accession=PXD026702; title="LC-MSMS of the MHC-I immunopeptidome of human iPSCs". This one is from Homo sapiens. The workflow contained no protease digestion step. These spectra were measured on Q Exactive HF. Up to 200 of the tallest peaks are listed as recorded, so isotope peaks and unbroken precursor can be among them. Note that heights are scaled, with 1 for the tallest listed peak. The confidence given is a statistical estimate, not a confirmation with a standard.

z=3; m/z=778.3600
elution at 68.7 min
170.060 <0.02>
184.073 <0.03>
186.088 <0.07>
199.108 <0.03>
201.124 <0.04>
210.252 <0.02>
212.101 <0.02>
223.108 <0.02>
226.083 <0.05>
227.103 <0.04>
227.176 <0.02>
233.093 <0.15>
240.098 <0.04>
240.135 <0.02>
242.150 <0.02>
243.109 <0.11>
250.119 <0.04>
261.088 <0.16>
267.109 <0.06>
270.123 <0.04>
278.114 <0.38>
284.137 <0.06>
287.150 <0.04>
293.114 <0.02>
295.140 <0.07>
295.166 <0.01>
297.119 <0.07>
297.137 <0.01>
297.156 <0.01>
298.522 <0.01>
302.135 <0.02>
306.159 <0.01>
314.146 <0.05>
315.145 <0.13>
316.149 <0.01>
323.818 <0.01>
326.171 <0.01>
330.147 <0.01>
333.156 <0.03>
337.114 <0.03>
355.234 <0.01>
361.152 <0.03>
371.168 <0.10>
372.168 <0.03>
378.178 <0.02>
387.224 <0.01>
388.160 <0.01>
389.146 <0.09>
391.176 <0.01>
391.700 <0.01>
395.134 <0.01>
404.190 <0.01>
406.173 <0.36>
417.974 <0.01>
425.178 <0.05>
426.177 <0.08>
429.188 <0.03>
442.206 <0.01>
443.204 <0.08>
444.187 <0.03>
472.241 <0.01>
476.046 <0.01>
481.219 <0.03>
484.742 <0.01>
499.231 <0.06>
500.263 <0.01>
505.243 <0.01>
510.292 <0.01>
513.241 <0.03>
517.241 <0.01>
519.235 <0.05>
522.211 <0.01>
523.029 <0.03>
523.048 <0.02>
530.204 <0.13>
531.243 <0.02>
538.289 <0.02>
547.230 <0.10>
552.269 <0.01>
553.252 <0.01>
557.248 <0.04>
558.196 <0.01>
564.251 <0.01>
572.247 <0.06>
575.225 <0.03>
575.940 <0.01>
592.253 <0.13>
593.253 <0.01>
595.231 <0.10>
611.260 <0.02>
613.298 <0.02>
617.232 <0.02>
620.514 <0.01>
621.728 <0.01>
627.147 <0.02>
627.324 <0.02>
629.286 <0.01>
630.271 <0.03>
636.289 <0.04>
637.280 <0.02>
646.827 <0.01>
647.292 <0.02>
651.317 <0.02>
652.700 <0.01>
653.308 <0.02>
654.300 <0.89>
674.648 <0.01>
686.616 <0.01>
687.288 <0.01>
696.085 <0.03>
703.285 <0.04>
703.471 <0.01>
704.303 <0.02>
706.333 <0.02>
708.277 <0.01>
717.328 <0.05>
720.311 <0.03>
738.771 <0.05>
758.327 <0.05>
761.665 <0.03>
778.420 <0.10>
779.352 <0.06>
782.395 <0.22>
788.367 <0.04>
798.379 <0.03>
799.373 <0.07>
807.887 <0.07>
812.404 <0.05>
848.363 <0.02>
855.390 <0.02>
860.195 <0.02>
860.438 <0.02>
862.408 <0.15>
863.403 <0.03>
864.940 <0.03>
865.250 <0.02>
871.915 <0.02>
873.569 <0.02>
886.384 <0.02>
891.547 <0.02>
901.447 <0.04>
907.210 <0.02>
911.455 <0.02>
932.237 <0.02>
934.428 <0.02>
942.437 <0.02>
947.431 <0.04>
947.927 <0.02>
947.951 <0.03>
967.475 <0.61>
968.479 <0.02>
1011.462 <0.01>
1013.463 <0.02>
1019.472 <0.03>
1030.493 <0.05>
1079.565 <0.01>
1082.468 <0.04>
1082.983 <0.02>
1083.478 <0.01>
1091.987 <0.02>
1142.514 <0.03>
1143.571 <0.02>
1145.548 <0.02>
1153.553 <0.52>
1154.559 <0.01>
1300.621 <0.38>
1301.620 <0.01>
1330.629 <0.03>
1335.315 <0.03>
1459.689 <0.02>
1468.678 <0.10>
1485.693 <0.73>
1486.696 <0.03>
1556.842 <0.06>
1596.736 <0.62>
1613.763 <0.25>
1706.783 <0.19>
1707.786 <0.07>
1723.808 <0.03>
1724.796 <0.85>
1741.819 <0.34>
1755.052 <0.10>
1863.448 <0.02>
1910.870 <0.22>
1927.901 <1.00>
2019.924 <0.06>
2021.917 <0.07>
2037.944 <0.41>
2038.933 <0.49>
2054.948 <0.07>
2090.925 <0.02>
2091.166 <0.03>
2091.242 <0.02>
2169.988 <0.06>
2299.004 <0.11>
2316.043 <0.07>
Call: YNQWQQGQFWGQKPWSQH
Match confidence: 99%
Modifications: none; Formula: C109H141N31O28; Calculated monoisotopic mass: 2332.0562 Da; Error: +0.8 ppm; Backbone bonds with an ion: 14 of 17; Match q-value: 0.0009; From protein: Heterogeneous nuclear ribonucleoprotein U (HNRNPU, Q00839); Residues: 802-819
Explained peaks:
  284.137 y2
  371.168 y3
  186.088 y3(2+)
  557.248 y4
  654.300 y5
  782.395 y6
  391.700 y6(2+)
  967.475 y8
  1153.553 y9
  1300.621 y10
  1485.693 y12
  1613.763 y13
  1741.819 y14
  1927.901 y15
  2169.988 y17
  278.114 b2
  406.173 b3
  592.253 b4
  720.311 b5
  848.363 b6
  267.109 y2-17
  270.123 y4-18(2+)
  636.289 y5-18
  637.280 y5-17
  706.333 y11-17(2+)
  1468.678 y12-17
  1596.736 y13-17
  798.379 y13-18(2+)
  1723.808 y14-18
  1724.796 y14-17
  862.408 y14-18(2+)
  1910.870 y15-17
  2037.944 y16-18
  1019.472 y16-18(2+)
  261.088 b2-17
  388.160 b3-18
  389.146 b3-17
  575.225 b4-17
  703.285 b5-17
  250.119 a2
  378.178 a3
  243.109 internal NQ
  287.150 internal QW-28
  314.146 internal QQG
  315.145 internal QW
  333.156 internal GQF
  372.168 internal WGQ
  391.176 internal FWG
  429.188 internal NQW
  442.206 internal QQGQ
  443.204 internal QWQ
  499.231 internal PWSQ
  500.263 internal WGQK
  519.235 internal GQFW
  316.149 internal QW 13C
  593.253 b4 13C
  968.479 y8 13C
  1154.559 y9 13C
  1301.620 y10 13C
  1486.696 y12 13C
  2038.933 y16-18 13C